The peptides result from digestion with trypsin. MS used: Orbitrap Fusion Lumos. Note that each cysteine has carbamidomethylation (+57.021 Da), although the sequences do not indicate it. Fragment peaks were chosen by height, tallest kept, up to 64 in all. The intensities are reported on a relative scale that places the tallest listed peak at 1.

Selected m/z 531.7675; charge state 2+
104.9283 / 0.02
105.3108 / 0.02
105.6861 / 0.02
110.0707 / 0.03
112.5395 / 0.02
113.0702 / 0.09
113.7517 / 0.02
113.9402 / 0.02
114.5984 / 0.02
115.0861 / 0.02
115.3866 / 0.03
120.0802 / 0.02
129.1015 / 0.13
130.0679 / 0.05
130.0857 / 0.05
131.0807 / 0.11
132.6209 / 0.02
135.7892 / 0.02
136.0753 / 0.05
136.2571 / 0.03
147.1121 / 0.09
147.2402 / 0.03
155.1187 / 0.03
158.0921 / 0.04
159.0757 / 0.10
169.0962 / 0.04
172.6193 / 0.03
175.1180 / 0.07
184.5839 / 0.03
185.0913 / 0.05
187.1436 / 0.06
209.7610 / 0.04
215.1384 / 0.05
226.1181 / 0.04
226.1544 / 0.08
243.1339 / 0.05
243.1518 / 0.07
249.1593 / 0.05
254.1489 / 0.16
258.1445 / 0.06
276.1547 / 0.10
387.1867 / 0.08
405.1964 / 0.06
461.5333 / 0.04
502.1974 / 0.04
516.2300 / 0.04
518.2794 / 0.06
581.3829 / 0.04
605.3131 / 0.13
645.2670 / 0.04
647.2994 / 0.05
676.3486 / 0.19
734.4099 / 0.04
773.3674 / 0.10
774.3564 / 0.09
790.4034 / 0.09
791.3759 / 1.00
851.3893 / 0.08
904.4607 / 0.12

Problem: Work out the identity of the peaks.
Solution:
y1 +K	147.1121
y2 +E	276.1547
y3 +E	405.1964
y4 +L	518.2794
y5 +S	605.3131
y6 +A	676.3486
y7 +N[Deamidated]	791.3759
y8 +I	904.4607
b2 +GT	159.0757
b4 +IN[Deamidated]	387.1867
y1-18	129.1015
y1-17	130.0857
y2-18	258.1445
y7-18	773.3674
y7-17	774.3564
b3-18	254.1489
a2	131.0807
int(TI-28)	187.1436
int(TI)	215.1384
int(LE)	243.1339

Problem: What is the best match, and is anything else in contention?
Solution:
* GTIN[Deamidated]ASLEEK (high)